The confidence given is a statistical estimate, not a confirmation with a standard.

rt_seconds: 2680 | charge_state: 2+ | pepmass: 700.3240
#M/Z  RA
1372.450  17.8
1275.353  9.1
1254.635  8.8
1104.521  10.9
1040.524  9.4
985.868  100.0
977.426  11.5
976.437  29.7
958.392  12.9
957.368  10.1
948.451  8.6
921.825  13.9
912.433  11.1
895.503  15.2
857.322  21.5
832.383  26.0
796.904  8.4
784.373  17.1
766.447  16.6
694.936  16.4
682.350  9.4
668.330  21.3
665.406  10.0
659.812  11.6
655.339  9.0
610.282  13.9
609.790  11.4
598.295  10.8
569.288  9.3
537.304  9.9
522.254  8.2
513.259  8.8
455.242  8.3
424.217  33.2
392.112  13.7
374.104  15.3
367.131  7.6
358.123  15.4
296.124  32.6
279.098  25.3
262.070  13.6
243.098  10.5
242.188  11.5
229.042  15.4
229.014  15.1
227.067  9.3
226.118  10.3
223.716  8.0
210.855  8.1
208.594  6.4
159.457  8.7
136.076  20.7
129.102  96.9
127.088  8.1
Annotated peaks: immonium Y = 136.076; b2 = 243.098; y2-NH3 = 279.098; y2 = 296.124; b3 = 358.123; int(EDM[Oxidation]-H2O) = 374.104; int(EDM[Oxidation]) = 392.112; y3 = 424.217; y8-NH3^2 = 513.259; y4 = 537.304; b10^2 = 609.790; y5 = 665.406; parent-CH4SO^2 = 668.330; y6 = 766.447; y7 = 895.503; b8-CH4SO = 912.433; b8 = 976.437; b9-CH4SO = 1040.524; b9 = 1104.521
First choice: [Acetyl]-AEDM[Oxidation]ETKIKNY (confident)
PTMs: acetylation on the N-terminus and oxidation on M4; Bonds covered: 9 of 10; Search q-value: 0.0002; Protein match: Cytochrome c oxidase subunit 6B1 (COX6B1, P14854); Residues: 2-12; Order taken from the database: A1-E2

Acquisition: The sample was sourced from Homo sapiens. Sample details: material: frontal cortex; clinical group: Alzheimer's disease. The enzyme used for digestion was Lys-N. Acquisition: HCD on Orbitrap Eclipse.